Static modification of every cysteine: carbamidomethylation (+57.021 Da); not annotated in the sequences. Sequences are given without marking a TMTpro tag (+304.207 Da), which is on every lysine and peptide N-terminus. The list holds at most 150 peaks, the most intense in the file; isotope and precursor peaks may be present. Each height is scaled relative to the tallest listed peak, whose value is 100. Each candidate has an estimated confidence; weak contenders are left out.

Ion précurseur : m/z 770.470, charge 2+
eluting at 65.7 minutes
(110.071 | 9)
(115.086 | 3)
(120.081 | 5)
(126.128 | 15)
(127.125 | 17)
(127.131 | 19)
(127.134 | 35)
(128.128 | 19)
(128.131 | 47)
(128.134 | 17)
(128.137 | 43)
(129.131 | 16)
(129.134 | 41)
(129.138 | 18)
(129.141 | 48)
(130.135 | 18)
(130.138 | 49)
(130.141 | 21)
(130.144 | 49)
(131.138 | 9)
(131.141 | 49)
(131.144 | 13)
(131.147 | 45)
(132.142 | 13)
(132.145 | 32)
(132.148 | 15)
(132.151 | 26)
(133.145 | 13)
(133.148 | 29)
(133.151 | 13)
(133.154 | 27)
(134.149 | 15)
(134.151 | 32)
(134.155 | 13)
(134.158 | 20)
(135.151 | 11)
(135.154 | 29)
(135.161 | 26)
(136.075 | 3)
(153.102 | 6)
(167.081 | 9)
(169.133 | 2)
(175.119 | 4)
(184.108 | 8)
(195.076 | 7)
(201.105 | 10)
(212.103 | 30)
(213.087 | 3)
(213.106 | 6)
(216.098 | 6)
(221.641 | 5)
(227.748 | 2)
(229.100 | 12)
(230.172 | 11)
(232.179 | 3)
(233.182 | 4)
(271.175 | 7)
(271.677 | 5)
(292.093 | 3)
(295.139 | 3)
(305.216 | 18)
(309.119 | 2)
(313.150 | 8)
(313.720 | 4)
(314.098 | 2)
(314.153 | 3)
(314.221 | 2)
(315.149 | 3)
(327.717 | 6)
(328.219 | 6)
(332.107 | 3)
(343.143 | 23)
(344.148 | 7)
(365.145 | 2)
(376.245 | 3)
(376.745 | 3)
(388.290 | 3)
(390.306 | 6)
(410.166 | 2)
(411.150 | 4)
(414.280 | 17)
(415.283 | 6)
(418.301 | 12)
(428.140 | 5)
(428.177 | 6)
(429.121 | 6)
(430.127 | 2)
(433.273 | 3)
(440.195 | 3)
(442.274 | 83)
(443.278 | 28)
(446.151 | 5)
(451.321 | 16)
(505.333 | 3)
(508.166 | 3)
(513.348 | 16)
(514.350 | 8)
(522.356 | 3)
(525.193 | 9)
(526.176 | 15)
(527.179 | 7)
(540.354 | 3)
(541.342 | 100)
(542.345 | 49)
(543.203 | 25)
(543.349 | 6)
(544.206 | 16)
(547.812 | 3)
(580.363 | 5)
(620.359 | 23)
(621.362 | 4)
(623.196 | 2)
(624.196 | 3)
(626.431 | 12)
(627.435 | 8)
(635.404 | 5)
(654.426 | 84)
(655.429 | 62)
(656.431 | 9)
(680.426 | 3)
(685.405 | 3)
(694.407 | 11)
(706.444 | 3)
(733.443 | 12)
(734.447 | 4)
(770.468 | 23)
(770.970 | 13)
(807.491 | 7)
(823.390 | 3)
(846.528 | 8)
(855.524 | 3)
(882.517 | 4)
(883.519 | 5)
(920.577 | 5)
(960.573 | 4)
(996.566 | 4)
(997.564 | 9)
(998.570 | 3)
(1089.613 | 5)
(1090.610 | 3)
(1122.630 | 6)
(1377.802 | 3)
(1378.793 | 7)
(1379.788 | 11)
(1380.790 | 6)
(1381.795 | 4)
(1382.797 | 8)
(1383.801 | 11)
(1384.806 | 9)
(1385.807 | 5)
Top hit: LSDILNEK [90%]
Modified residues: only the fixed ones; Formula: C56[13C]14H120N12[15N]4O21; Theoretical neutral mass: 1538.9165 Da; Cleavages seen: 7 of 7; Source protein: Fanconi anemia group I protein (FANCI, Q9NVI1); Residues: 781-788; Species: Homo sapiens; Precursor neutral mass: 1538.925 Da
What each peak is: 131.14 [reporter] | 130.14 [reporter] | 130.14 [reporter] | 129.14 [reporter] | 128.13 [reporter] | 131.15 [reporter] | 128.14 [reporter] | 129.13 [reporter] | 127.13 [reporter] | 132.15 [reporter] | 134.15 [reporter] | 135.15 [reporter] | 133.15 [reporter] | 133.15 [reporter] | 132.15 [reporter] | 135.16 [reporter] | 770.47 [precursor²⁺] | 620.36 [b3] | 130.14 [reporter] | 134.16 [reporter] | 127.13 [reporter] | 128.13 [reporter] | 305.22 [tag ion] | 129.14 [reporter] | 130.14 [reporter] | 128.13 [reporter] | 127.13 [reporter] | 129.13 [reporter] | 451.32 [y1] | 134.15 [reporter] | 132.15 [reporter] | 126.13 [reporter] | 131.14 [reporter] | 134.16 [reporter] | 133.15 [reporter] | 770.97 [precursor²⁺ isotope] | 133.15 [reporter] | 132.14 [reporter] | 418.30 [b1] | 733.44 [b4] | 135.15 [reporter] | 694.41 [y3] | 131.14 [reporter] | 846.53 [b5] | 807.49 [y4] | 1122.63 [y7] | 390.31 [a1] | 1089.61 [b7] | 580.36 [y2] | 920.58 [y5] | 621.36 [b3 isotope] | 960.57 [b6] | 734.45 [b4 isotope] | 505.33 [b2] | 1090.61 [b7 isotope]

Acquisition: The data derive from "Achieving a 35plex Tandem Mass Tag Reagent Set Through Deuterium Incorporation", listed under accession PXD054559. Organism: Homo sapiens. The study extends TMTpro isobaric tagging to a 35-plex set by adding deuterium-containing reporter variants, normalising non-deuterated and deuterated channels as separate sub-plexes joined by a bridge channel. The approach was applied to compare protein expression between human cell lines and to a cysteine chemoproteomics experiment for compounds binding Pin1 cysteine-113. Sample details: material: cells. The protein sample was treated with trypsin for digestion. Peptide fragmentation: HCD.